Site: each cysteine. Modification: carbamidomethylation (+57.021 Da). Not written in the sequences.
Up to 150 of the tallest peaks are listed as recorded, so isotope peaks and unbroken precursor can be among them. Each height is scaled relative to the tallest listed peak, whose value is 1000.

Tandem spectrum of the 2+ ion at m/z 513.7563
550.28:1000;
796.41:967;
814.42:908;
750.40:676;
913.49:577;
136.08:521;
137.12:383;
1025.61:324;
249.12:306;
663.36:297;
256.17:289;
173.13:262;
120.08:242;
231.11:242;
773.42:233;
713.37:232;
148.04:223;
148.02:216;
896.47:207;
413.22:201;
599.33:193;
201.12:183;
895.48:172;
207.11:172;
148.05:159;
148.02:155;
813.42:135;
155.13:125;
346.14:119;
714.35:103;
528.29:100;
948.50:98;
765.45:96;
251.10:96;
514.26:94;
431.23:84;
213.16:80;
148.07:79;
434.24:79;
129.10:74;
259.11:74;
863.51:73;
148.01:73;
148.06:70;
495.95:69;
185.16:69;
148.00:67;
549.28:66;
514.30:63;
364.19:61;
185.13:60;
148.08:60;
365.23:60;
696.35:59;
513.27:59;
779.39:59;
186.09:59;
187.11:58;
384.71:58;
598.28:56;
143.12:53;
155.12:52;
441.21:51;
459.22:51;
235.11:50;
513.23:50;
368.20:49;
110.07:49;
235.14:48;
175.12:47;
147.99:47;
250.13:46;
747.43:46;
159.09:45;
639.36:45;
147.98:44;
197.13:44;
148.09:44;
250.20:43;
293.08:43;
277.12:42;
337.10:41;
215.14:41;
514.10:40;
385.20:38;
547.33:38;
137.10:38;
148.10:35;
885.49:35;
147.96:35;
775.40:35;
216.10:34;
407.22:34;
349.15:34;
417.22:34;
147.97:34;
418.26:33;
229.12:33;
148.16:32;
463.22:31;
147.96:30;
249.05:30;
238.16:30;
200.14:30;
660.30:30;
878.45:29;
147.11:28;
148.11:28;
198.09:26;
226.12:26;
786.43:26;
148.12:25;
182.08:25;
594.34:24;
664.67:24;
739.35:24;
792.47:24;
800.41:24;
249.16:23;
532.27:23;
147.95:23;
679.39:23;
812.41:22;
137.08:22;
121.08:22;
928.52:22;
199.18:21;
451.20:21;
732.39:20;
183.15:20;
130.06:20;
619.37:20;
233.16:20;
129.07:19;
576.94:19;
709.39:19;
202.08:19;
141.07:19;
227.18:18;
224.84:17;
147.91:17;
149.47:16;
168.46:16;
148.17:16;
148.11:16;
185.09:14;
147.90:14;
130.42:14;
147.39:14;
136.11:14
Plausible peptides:
1) EFSIYMTK[+8.0142]: 99%
Modifications: a heavy SILAC label on K8
Calculated monoisotopic mass: 1025.4983 Da
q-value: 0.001
Source protein: Aspartate aminotransferase, mitochondrial (GOT2, P00505)
Organism: Homo sapiens
Neutral mass: 1025.498 Da
Order not shown by the fragments: E1-F2, Y5-M6
Matched peaks: 155.13: y1; 256.17: y2; 550.28: y4; 663.36: y5; 750.40: y6; 277.12: b2; 137.12: y1-18; 238.16: y2-18; 532.27: y4-18; 259.11: b2-18; 346.14: b3-18; 459.22: b4-18; 249.12: a2; 364.19: int. SIY; 120.08: imm F; 136.08: imm Y; 121.08: imm F iso1; 137.08: imm Y iso1; 250.13: a2 iso1

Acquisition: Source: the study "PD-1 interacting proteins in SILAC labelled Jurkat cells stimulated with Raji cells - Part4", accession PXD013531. organism=Homo sapiens. Recorded for this sample: strain: Jurkat T cells with heavy-labelled Raji B cells; material: PD-1-OST affinity-purified complexes from cell lysate; extract: Strep-Tactin affinity purification. The enzyme used for digestion was trypsin. Data acquired on Orbitrap Fusion Lumos. Processing: isotope clusters collapsed and converted to charge 1; other peaks left as measured.